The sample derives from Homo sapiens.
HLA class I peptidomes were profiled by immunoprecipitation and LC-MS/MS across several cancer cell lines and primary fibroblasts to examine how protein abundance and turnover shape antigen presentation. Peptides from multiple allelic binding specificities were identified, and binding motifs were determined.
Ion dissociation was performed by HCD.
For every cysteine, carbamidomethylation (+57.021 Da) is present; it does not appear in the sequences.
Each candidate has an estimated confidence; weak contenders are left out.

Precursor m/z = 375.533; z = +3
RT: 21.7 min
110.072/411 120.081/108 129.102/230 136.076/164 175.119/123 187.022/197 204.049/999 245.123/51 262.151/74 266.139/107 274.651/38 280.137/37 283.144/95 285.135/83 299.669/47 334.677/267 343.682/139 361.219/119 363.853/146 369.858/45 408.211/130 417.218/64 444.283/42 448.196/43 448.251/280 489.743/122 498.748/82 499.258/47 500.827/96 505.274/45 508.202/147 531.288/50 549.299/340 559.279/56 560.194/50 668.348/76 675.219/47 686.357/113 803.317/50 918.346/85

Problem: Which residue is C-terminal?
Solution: Arginine, symbol R.

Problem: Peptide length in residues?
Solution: 9 amino acid residues.

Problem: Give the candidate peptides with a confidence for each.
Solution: KYFHTSVSR
Match confidence: very high
Alternative assignments: none

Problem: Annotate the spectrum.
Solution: {"175.12": "y1 +R", "262.15": "y2 +S", "361.22": "y3 +V", "448.25": "y4 +S", "549.30": "y5 +T", "686.36": "y6 +H", "343.68": "y6++", "417.22": "y7++ +F", "498.75": "y8++ +Y", "245.12": "y2-NH3", "531.29": "y5-H2O", "668.35": "y6-H2O", "334.68": "y6-H2O++", "408.21": "y7-H2O++", "489.74": "y8-H2O++", "280.14": "b4-NH3++", "369.86": "parent-NH3+++", "285.14": "int FH", "448.20": "int YFH", "110.07": "immonium H", "120.08": "immonium F", "136.08": "immonium Y"}